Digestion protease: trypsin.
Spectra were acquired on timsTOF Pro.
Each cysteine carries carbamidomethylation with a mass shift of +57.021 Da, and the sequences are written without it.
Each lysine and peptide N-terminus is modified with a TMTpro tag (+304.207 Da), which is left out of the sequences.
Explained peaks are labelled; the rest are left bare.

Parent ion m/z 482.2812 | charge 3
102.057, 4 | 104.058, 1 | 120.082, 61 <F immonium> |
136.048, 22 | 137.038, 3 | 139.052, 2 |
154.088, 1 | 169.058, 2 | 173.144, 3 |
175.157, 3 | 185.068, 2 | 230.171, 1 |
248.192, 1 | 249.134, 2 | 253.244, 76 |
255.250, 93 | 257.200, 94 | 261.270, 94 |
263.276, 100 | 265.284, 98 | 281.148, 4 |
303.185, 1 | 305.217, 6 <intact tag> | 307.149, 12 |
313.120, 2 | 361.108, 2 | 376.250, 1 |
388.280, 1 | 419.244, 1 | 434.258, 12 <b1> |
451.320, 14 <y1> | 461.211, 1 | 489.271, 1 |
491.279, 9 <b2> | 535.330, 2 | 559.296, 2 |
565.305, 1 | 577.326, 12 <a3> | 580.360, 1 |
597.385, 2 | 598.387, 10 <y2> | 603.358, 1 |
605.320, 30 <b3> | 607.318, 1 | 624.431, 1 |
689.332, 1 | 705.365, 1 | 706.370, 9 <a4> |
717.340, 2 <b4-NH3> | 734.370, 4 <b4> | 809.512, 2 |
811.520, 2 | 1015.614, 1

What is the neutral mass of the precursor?
1443.822 Da, found by subtracting 1.00728 from the m/z and multiplying the difference by 3.

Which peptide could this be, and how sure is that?
EGNELFK
Estimated probability: 0.99

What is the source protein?
Protein unc-45 homolog A (Unc45a, A0A9J7FQL1), residues 69 to 75 (other genes whose proteins hold it: 1).

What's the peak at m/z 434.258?
m/z 434.258: b1, the first residue (E), charge 1+.

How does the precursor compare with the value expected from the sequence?
The m/z calculates to 482.2812, so the error is -0.1 ppm.

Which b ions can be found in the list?
b1, b2, b3 and b4.